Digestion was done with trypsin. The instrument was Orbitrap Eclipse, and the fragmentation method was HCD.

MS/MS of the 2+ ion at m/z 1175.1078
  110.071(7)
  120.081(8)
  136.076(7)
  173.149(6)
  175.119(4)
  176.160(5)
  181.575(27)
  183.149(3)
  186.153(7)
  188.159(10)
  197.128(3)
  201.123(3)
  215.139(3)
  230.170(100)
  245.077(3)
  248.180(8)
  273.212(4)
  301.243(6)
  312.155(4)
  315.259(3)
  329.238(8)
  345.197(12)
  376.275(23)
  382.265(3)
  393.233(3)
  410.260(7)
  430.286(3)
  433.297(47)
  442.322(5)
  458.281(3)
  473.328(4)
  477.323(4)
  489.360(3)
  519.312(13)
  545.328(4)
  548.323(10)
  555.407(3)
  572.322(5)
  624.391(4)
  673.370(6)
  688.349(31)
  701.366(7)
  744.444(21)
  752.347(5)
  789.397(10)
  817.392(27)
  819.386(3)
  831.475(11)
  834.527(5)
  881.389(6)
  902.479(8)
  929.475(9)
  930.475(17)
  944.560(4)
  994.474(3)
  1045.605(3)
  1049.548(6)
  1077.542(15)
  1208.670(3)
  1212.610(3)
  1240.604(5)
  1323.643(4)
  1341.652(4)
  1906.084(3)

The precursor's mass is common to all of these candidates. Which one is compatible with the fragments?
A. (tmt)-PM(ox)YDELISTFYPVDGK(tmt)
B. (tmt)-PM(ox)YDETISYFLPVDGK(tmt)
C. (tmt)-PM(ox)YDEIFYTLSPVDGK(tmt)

Pick C, (tmt)-PM(ox)YDEIFYTLSPVDGK(tmt). Matches among the b and y ions: 7 for A, 6 for B and 11 for C.

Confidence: 95%
Peak identities:
230.170 intact tag
433.297 y_2+
688.349 b_4-CH4SO+
817.392 b_5-CH4SO+
376.275 y_1+
744.444 y_5+
930.475 b_6-CH4SO+
1077.542 b_7-CH4SO+
831.475 y_6+
548.323 y_3+
929.475 y_14-H2O++
120.081 imm(F)
136.076 imm(Y)
410.260 b_2-CH4SO+
881.389 b_5+
1240.604 b_8-CH4SO+
752.347 b_4+
944.560 y_7+
312.155 int. PVD
1341.652 b_9-CH4SO+
1045.605 y_8+
994.474 b_6+
1208.670 y_9+